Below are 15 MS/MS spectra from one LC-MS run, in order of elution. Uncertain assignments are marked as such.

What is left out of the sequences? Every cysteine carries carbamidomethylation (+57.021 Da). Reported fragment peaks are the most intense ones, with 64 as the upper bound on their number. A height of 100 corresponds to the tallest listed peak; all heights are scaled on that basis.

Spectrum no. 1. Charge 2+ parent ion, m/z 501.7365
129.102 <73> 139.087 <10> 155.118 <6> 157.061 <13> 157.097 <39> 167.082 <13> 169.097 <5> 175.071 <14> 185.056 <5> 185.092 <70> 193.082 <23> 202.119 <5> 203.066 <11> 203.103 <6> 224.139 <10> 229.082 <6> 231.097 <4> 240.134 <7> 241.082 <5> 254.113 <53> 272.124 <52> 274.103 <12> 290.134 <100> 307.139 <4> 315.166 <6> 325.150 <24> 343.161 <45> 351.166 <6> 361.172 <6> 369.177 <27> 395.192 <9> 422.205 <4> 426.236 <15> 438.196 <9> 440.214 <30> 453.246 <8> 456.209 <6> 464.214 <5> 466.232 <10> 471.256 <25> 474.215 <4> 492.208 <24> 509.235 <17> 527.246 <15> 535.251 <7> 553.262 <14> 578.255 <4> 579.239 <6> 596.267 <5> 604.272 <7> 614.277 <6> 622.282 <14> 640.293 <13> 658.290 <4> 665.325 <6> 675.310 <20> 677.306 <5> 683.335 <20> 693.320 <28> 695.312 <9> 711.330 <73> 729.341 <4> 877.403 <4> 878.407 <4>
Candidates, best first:
1) SPSPPEACR with an M+2 precursor | 75%
2) anything else | 25%
Identified fragments: 157.097 [a2], 167.082 [b2-18], 185.092 [b2], 254.113 [b3-18], 272.124 [b3], 351.166 [b4-18], 369.177 [b4], 395.192 [internal-PPEA], 466.232 [b5], 614.277 [y5-18], 711.330 [y6-18], 729.341 [y6]

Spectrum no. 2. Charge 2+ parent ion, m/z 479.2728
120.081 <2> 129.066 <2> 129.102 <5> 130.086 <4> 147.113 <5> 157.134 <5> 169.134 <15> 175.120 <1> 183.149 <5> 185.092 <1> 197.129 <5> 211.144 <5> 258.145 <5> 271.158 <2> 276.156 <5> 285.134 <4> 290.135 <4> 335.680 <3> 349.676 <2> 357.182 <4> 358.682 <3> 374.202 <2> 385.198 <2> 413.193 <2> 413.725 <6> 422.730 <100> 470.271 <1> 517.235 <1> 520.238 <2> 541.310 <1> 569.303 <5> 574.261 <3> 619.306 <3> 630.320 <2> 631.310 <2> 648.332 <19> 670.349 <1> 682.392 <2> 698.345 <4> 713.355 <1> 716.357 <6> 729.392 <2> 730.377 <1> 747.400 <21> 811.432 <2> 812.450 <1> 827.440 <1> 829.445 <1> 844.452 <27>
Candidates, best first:
1) KVFRS[Phospho]LK | 35%
2) PIEVSREK | 5%
3) anything else | 60%
More than one peptide fits the precursor and some of the fragments.
Identified fragments under the best match: 120.081 [imm F], 129.102 [y1-18], 130.086 [y1-17], 147.113 [y1], 211.144 [b2-17], 349.676 [b5^2], 357.182 [y5-17^2], 470.271 [prec-18^2], 670.349 [a5], 698.345 [b5], 713.355 [y5-17], 730.377 [y5], 811.432 [b6], 829.445 [y6]

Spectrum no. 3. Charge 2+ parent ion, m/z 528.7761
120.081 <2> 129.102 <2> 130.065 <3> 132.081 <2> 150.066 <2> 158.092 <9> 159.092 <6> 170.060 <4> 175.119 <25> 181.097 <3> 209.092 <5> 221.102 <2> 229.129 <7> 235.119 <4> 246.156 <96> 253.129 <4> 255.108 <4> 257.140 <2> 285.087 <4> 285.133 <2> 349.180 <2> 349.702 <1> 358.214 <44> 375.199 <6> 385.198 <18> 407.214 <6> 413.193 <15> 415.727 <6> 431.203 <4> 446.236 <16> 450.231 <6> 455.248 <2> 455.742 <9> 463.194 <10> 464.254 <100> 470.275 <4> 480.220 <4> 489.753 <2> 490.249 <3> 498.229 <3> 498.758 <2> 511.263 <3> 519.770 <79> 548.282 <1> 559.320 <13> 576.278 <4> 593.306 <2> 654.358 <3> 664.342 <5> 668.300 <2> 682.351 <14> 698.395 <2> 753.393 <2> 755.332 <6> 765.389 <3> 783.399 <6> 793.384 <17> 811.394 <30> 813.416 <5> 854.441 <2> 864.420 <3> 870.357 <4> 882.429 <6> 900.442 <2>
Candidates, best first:
1) EPDRLAEAR | 99%
Cleavage: one end was not made by the enzyme
Identified fragments: 158.092 [y1-17], 175.119 [y1], 209.092 [b2-18], 229.129 [y2-17], 246.156 [y2], 349.702 [y6-17^2], 358.214 [y6^2], 375.199 [y3], 407.214 [y7-17^2], 415.727 [y7^2], 446.236 [y4], 455.248 [y8-18^2], 455.742 [y8-17^2], 464.254 [y8^2], 470.275 [internal-RLAE], 480.220 [b4-18], 498.229 [b4], 519.770 [prec-18^2], 559.320 [y5], 593.306 [b5-18], 654.358 [a6], 664.342 [b6-18], 682.351 [b6], 698.395 [y6-17], 783.399 [a7], 793.384 [b7-18], 811.394 [b7], 813.416 [y7-17], 854.441 [a8], 864.420 [b8-18], 882.429 [b8]

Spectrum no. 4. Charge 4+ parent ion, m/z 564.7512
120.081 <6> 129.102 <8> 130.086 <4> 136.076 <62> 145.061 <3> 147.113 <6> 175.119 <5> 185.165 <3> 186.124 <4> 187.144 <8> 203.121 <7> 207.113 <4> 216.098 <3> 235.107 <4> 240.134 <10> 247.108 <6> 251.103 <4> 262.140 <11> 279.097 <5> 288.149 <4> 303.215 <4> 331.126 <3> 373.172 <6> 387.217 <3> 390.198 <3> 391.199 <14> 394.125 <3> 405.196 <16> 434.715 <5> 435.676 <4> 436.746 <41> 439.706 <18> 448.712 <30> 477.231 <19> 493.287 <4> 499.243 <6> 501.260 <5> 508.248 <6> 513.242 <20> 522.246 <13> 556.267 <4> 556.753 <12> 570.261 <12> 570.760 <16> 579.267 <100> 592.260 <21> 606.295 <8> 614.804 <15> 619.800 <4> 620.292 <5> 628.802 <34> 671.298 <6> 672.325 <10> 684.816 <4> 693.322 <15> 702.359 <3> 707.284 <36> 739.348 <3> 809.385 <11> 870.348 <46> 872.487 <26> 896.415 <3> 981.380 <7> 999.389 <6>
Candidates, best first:
1) RMVNNGHSFNVEYDDSQDK with an M+1 precursor | 99%
Identified fragments: 120.081 [imm F], 129.102 [y1-18], 130.086 [y1-17], 136.076 [imm Y], 147.113 [y1], 207.113 [internal-SF-28], 216.098 [internal-SQ], 235.107 [internal-SF], 251.103 [internal-YD-28], 262.140 [y2], 279.097 [internal-YD], 288.149 [b2], 331.126 [internal-DSQ], 373.172 [y3-17], 387.217 [b3], 390.198 [y3], 394.125 [internal-YDD], 405.196 [b7^2], 435.676 [y7^2], 439.706 [b8-18^2], 448.712 [b8^2], 477.231 [y4], 501.260 [b4], 513.242 [b9-18^2], 522.246 [b9^2], 570.261 [b10-18^2], 570.760 [b10-17^2], 579.267 [b10^2], 592.260 [y5], 619.800 [b11-18^2], 620.292 [b11-17^2], 628.802 [b11^2], 672.325 [b6], 684.816 [b12-17^2], 693.322 [b12^2], 707.284 [y6], 809.385 [b7], 870.348 [y7], 896.415 [b8], 981.380 [y8-18], 999.389 [y8]

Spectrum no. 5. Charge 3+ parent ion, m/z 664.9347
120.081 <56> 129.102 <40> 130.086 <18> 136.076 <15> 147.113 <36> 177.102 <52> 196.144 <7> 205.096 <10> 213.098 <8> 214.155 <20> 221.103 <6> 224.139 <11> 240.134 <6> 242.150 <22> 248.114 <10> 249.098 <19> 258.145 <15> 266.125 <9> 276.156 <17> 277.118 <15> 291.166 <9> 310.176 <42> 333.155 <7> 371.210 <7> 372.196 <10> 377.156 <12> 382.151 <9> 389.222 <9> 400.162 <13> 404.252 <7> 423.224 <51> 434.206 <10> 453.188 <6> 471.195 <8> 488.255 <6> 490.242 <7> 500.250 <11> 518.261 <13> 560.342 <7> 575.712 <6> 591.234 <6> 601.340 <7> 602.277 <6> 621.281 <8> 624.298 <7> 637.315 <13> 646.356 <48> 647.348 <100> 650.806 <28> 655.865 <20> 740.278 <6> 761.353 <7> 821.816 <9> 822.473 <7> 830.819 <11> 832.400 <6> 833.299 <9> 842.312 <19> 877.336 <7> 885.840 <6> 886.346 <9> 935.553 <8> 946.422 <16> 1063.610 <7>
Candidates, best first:
1) GFQYVLECDHHSGDYK plus a calcium ion in place of two protons (+37.947 Da), site not determined | 40%
2) anything else | 60%
Identified fragments: 120.081 [imm F], 129.102 [y1-18], 130.086 [y1-17], 136.076 [imm Y], 147.113 [y1], 177.102 [a2], 205.096 [b2], 310.176 [y2], 333.155 [b3], 471.195 [y8-17^2], 740.278 [y12-18^2], 821.816 [y13-18^2], 830.819 [y13^2], 833.299 [b14-18^2], 842.312 [b14^2], 885.840 [y14-18^2], 886.346 [y14-17^2]

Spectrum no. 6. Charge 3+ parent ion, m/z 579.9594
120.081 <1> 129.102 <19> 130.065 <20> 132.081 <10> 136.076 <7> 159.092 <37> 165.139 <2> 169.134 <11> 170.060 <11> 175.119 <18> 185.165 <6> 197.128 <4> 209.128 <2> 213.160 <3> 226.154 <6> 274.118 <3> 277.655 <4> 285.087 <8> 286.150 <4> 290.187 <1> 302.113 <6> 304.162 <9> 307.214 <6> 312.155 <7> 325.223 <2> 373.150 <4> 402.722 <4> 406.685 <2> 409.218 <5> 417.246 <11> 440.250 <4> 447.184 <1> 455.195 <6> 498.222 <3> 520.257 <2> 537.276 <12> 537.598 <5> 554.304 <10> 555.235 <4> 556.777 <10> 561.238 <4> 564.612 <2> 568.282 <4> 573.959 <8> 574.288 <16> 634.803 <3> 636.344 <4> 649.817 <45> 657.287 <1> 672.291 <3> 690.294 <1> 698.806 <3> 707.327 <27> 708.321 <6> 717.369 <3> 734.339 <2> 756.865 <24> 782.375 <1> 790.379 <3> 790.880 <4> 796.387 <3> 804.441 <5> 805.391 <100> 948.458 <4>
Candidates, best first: unidentified

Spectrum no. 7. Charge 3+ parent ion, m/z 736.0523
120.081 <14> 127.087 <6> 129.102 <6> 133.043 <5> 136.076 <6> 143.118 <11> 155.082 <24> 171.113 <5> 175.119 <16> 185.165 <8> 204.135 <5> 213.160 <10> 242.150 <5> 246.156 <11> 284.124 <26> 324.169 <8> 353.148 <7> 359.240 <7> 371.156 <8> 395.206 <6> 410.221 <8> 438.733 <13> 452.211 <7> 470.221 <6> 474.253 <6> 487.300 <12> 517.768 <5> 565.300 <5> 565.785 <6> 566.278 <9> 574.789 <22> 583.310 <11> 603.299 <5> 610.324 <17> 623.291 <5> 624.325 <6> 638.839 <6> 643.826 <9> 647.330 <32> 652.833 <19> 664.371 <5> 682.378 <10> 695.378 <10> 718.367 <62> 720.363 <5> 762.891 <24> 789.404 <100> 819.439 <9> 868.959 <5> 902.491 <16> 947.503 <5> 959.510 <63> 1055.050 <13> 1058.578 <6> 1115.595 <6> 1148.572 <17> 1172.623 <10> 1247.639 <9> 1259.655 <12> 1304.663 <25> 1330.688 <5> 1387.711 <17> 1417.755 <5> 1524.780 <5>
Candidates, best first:
1) PGESVLVHGASGGVGIAACQIAR | 99%
Identified fragments: 127.087 [a2], 133.043 [imm C(cam)], 143.118 [internal-GI-28], 155.082 [b2], 171.113 [internal-GI], 175.119 [y1], 185.165 [internal-VL-28], 213.160 [internal-VL], 242.150 [internal-QI], 246.156 [y2], 284.124 [b3], 324.169 [y5^2], 353.148 [b4-18], 359.240 [y3], 371.156 [b4], 395.206 [y7^2], 410.221 [b8^2], 438.733 [b9^2], 452.211 [b5-18], 470.221 [b5], 474.253 [b10^2], 487.300 [y4], 517.768 [b11^2], 565.300 [b6-18], 565.785 [b13-18^2], 574.789 [b13^2], 583.310 [b6], 624.325 [b14^2], 643.826 [b15-18^2], 647.330 [y5], 652.833 [b15^2], 664.371 [b7-18], 682.378 [b7], 718.367 [y6], 762.891 [y16^2], 789.404 [y7], 819.439 [b8], 868.959 [y18^2], 902.491 [y8], 947.503 [b10], 959.510 [y9], 1055.050 [y22^2], 1058.578 [y10], 1115.595 [y11], 1148.572 [b13], 1172.623 [y12], 1247.639 [b14], 1259.655 [y13], 1304.663 [b15], 1330.688 [y14], 1387.711 [y15], 1417.755 [b16], 1524.780 [y16]

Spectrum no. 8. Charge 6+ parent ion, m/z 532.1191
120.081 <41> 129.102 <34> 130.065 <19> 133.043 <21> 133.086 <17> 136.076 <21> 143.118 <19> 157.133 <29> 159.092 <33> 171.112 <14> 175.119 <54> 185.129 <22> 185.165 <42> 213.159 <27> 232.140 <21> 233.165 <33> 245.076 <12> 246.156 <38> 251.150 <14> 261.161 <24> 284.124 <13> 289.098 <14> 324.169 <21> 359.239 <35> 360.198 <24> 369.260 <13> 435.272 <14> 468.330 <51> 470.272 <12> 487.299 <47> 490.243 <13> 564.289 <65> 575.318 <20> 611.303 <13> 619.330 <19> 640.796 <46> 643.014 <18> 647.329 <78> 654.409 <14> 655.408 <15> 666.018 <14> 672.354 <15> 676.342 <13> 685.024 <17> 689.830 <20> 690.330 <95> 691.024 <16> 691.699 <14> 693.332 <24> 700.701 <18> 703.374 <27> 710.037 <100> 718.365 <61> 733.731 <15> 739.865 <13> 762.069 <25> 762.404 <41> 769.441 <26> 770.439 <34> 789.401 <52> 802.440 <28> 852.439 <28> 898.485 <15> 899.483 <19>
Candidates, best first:
1) ALLHSACVKPGESVLVHGASGGVGIAACQIAR with an M+2 precursor | 90%
Identified fragments: 133.043 [imm C(cam)], 157.133 [a2], 175.119 [y1], 185.129 [b2], 246.156 [y2], 284.124 [internal-PGE], 324.169 [y5^2], 359.239 [y3], 435.272 [b4], 470.272 [y4-17], 487.299 [y4], 619.330 [b18^3], 643.014 [b19^3], 647.329 [y5], 691.024 [b21^3], 710.037 [b22^3], 718.365 [y6], 762.069 [b24^3], 762.404 [b24^3 13C], 789.401 [y7], 852.439 [b8]

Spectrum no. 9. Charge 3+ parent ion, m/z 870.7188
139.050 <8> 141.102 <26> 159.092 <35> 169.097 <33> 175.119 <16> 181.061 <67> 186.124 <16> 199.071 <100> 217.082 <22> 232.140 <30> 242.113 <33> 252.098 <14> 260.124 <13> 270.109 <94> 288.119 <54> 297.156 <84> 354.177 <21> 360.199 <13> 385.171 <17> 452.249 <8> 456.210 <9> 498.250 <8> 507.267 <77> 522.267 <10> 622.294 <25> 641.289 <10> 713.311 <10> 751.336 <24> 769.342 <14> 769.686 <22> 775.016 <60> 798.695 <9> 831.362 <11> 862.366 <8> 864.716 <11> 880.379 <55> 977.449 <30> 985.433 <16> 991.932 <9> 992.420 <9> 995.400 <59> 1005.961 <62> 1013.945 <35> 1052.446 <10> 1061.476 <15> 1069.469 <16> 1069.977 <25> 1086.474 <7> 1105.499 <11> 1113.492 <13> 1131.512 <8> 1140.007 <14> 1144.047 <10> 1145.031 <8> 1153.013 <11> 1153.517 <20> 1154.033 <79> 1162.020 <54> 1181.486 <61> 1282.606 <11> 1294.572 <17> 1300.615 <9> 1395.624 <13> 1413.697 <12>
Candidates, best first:
1) S[Phospho]SAPAQGPAPASLTLWDEEDFQGR | 35%
2) SS[Phospho]APAQGPAPASLTLWDEEDFQGR | 35%
3) SSAPAQGPAPAS[Phospho]LTLWDEEDFQGR | 20%
The peaks do not settle the modification site.
Identified fragments under the best match: 159.092 [imm W], 175.119 [y1], 232.140 [y2], 297.156 [internal-PAQ], 354.177 [internal-PAQG], 360.199 [y3], 507.267 [y4], 522.267 [internal-PAQGPA], 622.294 [y5], 751.336 [y6], 862.366 [y7-18], 864.716 [prec-18^3], 880.379 [y7], 995.400 [y8], 1181.486 [y9], 1294.572 [y10], 1395.624 [y11]

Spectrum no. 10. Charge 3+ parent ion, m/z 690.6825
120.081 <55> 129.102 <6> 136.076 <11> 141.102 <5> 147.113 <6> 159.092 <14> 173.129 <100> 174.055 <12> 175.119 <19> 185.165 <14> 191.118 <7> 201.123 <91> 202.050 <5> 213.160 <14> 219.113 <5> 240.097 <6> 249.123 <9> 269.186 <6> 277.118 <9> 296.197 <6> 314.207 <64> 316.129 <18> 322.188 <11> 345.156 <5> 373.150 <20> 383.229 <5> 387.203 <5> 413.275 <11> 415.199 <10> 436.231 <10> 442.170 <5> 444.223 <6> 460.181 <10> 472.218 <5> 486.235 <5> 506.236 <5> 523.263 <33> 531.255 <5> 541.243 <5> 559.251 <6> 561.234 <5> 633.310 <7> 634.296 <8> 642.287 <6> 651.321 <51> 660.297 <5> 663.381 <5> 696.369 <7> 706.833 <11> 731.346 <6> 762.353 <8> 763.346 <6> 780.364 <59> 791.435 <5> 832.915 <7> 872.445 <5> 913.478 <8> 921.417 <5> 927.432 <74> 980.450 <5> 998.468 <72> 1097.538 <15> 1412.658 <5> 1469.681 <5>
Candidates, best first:
1) SIIVTSGPW[Dioxidation]VAFEQSNFR | 90%
Identified fragments: 120.081 [imm F], 159.092 [imm W], 173.129 [a2], 175.119 [y1], 185.165 [internal-IV-28], 191.118 [internal-AF-28], 201.123 [b2], 213.160 [internal-IV], 219.113 [internal-AF], 249.123 [internal-FE-28], 277.118 [internal-FE], 296.197 [b3-18], 314.207 [b3], 316.129 [internal-PW[Dioxidation]], 322.188 [y2], 373.150 [internal-GPW[Dioxidation]], 413.275 [b4], 415.199 [internal-PW[Dioxidation]V], 436.231 [y3], 460.181 [internal-SGPW[Dioxidation]], 472.218 [internal-GPW[Dioxidation]V], 486.235 [internal-PW[Dioxidation]VA], 506.236 [y4-17], 523.263 [y4], 633.310 [y5-18], 634.296 [y5-17], 651.321 [y5], 706.833 [y11^2], 762.353 [y6-18], 780.364 [y6], 927.432 [y7], 980.450 [y8-18], 998.468 [y8], 1097.538 [y9], 1412.658 [y11], 1469.681 [y12]

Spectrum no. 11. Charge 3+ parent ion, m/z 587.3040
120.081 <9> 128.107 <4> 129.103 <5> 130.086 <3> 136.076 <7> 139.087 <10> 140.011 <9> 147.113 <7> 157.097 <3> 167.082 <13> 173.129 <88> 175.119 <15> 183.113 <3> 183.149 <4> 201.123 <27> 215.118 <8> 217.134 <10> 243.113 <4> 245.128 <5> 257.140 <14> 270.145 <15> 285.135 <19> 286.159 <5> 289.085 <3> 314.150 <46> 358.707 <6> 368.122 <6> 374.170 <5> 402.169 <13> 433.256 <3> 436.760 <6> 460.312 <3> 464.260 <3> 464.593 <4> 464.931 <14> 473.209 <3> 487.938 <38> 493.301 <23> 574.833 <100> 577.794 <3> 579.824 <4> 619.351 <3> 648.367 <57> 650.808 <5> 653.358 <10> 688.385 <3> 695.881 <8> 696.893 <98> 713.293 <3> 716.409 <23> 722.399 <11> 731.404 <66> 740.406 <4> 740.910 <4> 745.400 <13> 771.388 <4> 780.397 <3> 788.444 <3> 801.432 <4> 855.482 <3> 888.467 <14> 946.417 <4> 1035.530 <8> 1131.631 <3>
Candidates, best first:
1) SLS[Phospho]PFYLRPPSFLR | 99%
Cleavage: one end was not made by the enzyme
Identified fragments: 120.081 [imm F], 136.076 [imm Y], 173.129 [a2], 175.119 [y1], 183.113 [b2-18], 201.123 [b2], 217.134 [internal-PF-28], 245.128 [internal-PF], 270.145 [b3-98], 358.707 [y6^2], 368.122 [b3], 433.256 [internal-YLR], 436.760 [y7^2], 464.931 [y11^3], 493.301 [y8^2], 574.833 [y9^2], 619.351 [y5], 648.367 [y10^2], 688.385 [y11-17^2], 696.893 [y11^2], 716.409 [y6], 731.404 [y12-98^2], 771.388 [y12-18^2], 780.397 [y12^2], 855.482 [y7-17], 1131.631 [y9-17]

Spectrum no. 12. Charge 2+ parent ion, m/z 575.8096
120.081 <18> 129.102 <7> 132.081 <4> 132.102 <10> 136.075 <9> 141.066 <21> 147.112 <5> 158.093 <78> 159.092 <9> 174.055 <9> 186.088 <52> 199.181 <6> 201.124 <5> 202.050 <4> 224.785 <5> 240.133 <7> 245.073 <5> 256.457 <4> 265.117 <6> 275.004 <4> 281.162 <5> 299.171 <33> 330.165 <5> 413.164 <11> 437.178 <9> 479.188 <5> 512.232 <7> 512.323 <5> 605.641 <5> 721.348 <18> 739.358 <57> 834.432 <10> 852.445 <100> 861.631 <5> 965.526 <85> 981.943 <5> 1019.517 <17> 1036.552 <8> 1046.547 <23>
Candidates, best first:
1) NALLNLVGSDL + a sodium ion in place of a proton (+21.982 Da) (site open) | 90%
Identified fragments: 132.102 [y1], 158.093 [a2], 186.088 [b2], 281.162 [b3-18], 299.171 [b3], 413.164 [y4], 512.232 [y5], 721.348 [y7-18], 739.358 [y7], 834.432 [y8-18], 852.445 [y8], 965.526 [y9], 1019.517 [b10], 1036.552 [y10]

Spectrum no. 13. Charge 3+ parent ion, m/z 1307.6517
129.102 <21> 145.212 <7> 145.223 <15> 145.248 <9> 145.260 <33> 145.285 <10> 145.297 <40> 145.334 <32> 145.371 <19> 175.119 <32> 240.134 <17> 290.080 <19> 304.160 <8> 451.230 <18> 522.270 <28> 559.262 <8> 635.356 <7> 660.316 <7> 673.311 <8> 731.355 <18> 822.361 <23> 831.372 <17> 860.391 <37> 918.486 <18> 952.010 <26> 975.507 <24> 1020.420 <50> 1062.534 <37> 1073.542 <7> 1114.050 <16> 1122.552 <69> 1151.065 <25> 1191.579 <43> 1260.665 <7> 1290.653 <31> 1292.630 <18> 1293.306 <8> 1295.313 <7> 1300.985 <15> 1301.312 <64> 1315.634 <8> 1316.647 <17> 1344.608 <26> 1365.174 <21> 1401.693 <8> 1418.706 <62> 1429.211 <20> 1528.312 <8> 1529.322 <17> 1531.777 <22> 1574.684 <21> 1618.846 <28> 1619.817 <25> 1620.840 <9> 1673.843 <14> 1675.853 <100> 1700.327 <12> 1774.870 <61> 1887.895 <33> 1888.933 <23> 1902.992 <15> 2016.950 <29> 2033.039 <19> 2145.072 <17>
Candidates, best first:
1) RCELTAECPNLTESLLEKVGSIQVESGPWLAFER with an M+2 precursor | 99%
Identified fragments: 175.119 [y1], 290.080 [internal-CE], 304.160 [y2], 451.230 [y3], 522.270 [y4], 559.262 [b4], 635.356 [y5], 660.316 [b5], 731.355 [b6], 822.361 [b14-18^2], 831.372 [b14^2], 860.391 [b7], 918.486 [y7], 952.010 [y17^2], 975.507 [y8], 1020.420 [b8], 1062.534 [y9], 1114.050 [b19-17^2], 1122.552 [b19^2], 1151.065 [b20^2], 1191.579 [y10], 1290.653 [y11], 1300.985 [prec-18^3], 1301.312 [prec-17^3], 1344.608 [b11], 1401.693 [y12-17], 1418.706 [y12], 1429.211 [b25^2], 1531.777 [y13], 1574.684 [b13], 1618.846 [y14], 1675.853 [y15], 1887.895 [b16], 1902.992 [y17], 2016.950 [b17], 2145.072 [b18]

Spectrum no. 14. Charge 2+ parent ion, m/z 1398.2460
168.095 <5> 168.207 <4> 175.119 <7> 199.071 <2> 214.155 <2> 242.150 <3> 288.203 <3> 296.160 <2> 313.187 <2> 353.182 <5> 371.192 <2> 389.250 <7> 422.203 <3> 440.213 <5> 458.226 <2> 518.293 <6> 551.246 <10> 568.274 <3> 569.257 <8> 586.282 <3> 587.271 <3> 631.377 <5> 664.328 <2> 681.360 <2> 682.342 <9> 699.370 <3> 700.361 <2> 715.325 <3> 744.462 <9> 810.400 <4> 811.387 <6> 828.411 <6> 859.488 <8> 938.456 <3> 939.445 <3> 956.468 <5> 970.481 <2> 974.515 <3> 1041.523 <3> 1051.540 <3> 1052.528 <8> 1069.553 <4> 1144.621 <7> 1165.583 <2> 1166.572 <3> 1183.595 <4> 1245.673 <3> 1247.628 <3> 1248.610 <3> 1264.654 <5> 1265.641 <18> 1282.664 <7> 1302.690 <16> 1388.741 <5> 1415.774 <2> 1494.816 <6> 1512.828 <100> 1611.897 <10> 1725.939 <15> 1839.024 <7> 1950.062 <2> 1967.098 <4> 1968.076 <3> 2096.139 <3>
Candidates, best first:
1) QLAGSELEQLNVPIGTGLDDILETIR with an M+1 precursor | 99%
Identified fragments: 175.119 [y1], 214.155 [a2], 242.150 [b2], 288.203 [y2], 296.160 [b3-17], 313.187 [b3], 353.182 [b4-17], 371.192 [internal-LEQ], 389.250 [y3], 440.213 [b5-17], 518.293 [y4], 568.274 [b6-18], 569.257 [b6-17], 586.282 [b6], 631.377 [y5], 681.360 [b7-18], 682.342 [b7-17], 699.370 [b7], 744.462 [y6], 810.400 [b8-18], 811.387 [b8-17], 828.411 [b8], 859.488 [y7], 938.456 [b9-18], 939.445 [b9-17], 956.468 [b9], 974.515 [y8], 1051.540 [b10-18], 1052.528 [b10-17], 1069.553 [b10], 1144.621 [y10], 1165.583 [b11-18], 1166.572 [b11-17], 1183.595 [b11], 1245.673 [y11], 1264.654 [b12-18], 1265.641 [b12-17], 1282.664 [b12], 1302.690 [y12], 1388.741 [prec-18^2], 1415.774 [y13], 1494.816 [y14-18], 1512.828 [y14], 1611.897 [y15], 1725.939 [y16], 1839.024 [y17], 1950.062 [y18-17], 1967.098 [y18], 2096.139 [y19]

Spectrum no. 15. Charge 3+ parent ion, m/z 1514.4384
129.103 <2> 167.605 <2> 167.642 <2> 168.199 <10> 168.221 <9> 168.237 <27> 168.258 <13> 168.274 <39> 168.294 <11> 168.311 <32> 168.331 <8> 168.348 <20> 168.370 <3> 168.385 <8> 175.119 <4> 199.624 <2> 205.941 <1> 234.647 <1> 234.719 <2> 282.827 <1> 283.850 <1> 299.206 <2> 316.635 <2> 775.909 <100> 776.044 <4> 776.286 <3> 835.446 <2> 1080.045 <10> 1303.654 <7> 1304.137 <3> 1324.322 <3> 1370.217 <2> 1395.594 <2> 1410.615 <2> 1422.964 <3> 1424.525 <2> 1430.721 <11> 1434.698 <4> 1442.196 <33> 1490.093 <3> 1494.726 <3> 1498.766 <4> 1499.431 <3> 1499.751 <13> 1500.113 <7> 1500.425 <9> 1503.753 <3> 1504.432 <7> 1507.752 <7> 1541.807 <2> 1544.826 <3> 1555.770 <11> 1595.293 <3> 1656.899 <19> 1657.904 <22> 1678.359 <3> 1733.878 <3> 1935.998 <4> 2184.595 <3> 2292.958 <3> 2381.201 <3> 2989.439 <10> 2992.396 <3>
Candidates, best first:
1) RTLGPFYPSRLFDQFFGEGLFEYDLLPFLSSTISPYYR with an M+2 precursor | 60%
2) anything else | 40%
Identified fragments: 175.119 [y1], 775.909 [b13^2], 835.446 [b7], 1080.045 [b18^2], 1430.721 [y12], 1442.196 [b24^2], 1507.752 [prec-18^3], 1595.293 [b27-17^2], 1656.899 [y14], 1657.904 [y14 13C], 1733.878 [b29^2], 2381.201 [y20], 2989.439 [y25]

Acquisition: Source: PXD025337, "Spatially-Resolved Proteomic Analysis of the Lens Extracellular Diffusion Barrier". The sample is from Bos taurus. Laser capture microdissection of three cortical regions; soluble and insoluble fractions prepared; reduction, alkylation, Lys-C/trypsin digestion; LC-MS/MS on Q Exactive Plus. Experimental condition: material: lens cortex (laser capture microdissected). The peptides result from digestion with trypsin. The instrument in this experiment was Q Exactive Plus; ions were fragmented by HCD.